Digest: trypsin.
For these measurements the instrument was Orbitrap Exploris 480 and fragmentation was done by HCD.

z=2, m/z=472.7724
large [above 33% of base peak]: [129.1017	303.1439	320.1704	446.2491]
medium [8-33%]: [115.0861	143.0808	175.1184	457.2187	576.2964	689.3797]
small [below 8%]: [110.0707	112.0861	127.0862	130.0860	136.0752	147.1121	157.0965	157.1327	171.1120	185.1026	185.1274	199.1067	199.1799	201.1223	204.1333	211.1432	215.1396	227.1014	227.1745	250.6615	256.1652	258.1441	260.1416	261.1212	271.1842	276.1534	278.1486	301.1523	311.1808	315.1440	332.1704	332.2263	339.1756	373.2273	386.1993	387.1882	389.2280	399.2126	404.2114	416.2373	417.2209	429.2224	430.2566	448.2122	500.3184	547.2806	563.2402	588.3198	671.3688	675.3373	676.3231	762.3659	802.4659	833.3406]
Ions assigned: 147.1121 = y1; 276.1534 = y2; 404.2114 = y3; 576.2964 = y5; 689.3797 = y6; 802.4659 = y7; 143.0808 = b2; 256.1652 = b3; 129.1017 = y1-H2O; 130.0860 = y1-NH3; 258.1441 = y2-H2O; 386.1993 = y3-H2O; 387.1882 = y3-NH3; 671.3688 = y6-H2O; 115.0861 = a2
Peptide matches: {"AALLTAQEK": "99%"}
Theoretical neutral mass: 943.5338 Da | Error: -3.8 ppm | Bond coverage: 6 of 8 | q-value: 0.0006 | Precursor neutral mass: 943.530 Da | Order not fixed by the main ion series: T5-A6